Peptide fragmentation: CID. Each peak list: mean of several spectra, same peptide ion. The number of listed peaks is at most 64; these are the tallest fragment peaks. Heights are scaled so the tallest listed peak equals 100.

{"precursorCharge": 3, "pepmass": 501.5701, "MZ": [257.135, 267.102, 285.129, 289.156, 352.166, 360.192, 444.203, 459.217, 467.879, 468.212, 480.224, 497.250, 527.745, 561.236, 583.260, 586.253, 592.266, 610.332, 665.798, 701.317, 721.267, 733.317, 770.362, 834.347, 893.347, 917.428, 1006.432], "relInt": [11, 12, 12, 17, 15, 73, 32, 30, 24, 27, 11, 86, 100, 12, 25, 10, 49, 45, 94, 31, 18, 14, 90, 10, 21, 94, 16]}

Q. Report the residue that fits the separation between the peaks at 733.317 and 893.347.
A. Taking the difference yields 160.030, in agreement with cysteine (C) with carbamidomethylation, residue mass 160.031.

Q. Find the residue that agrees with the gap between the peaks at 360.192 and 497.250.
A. Peak-to-peak difference 137.058; matches histidine (H), residue mass 137.059.

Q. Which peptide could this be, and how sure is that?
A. TAFEHFC[+57.0215]IHAGGR - confident

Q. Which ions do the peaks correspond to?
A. y3 289.156, y4 360.192, y5 497.250, y6 610.332, y7 770.362, y8 917.428, y8 2+ 459.217, y9 2+ 527.745, y10 2+ 592.266, y11 2+ 665.798, y11 3+ 444.203, y12 2+ 701.317, y12 3+ 467.879, b5 586.253, b6 733.317, b7 893.347, b8 1006.432, y5-NH3 480.224, y10-H2O 2+ 583.260, int(HF-CO) 257.135, int(EH) 267.102, int(HF) 285.129, int(FEHF) 561.236, y12 3+ isotope 468.212